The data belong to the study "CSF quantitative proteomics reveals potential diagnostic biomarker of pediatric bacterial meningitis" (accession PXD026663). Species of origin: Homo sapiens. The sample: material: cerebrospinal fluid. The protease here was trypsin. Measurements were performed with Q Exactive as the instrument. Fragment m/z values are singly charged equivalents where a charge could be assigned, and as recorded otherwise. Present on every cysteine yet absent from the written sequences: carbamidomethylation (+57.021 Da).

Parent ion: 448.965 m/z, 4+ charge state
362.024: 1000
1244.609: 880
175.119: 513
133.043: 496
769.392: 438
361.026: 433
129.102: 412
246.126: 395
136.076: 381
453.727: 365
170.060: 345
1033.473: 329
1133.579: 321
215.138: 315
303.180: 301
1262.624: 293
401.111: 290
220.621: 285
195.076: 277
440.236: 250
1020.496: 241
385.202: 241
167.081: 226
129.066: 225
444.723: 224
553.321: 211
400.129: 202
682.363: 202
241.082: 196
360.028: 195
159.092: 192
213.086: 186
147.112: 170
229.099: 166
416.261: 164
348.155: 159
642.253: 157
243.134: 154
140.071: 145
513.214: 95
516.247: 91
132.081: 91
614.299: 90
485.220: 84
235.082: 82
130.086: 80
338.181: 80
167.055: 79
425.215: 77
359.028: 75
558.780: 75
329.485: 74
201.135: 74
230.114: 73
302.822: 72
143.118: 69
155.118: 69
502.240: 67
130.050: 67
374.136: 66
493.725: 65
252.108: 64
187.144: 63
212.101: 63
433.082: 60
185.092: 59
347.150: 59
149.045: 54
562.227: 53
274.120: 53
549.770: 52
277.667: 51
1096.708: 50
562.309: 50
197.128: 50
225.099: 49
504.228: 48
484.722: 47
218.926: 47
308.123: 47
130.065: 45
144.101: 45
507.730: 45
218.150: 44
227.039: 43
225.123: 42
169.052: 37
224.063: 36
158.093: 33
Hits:
  QECLELNHSELHQR (very strong)
Explained intensity: 51%; Backbone bonds with an ion: 10 of 13; Taxon: Homo sapiens; Neutral mass: 1791.831 Da; Order taken from the database: Q1-L4
Fragment ions: y10-H2O+ = 1244.609, y1+ = 175.119, immonium C(cam) = 133.043, y6+ = 769.392, internal CL-CO = 246.126, y7++ = 453.727, y9+ = 1133.579, internal LE-CO = 215.138, y2+ = 303.180, y10+ = 1262.624, b3-NH3+ = 401.111, y3++ = 220.621, y3+ = 440.236, y8+ = 1020.496, y6++ = 385.202, y7-H2O++ = 444.723, y4+ = 553.321, b3-H2O+ = 400.129, y5+ = 682.363, b2-NH3+ = 241.082, b5-H2O+ = 642.253, internal LE = 243.134, b4-H2O+ = 513.214, internal CLEL = 516.247, y9-NH3++ = 558.780, a2+ = 230.114, y7+++ = 302.822, y8-NH3++ = 502.240, internal NH = 252.108, internal CL = 274.120, internal HS = 225.099, internal LE-H2O = 225.123, y1-NH3+ = 158.093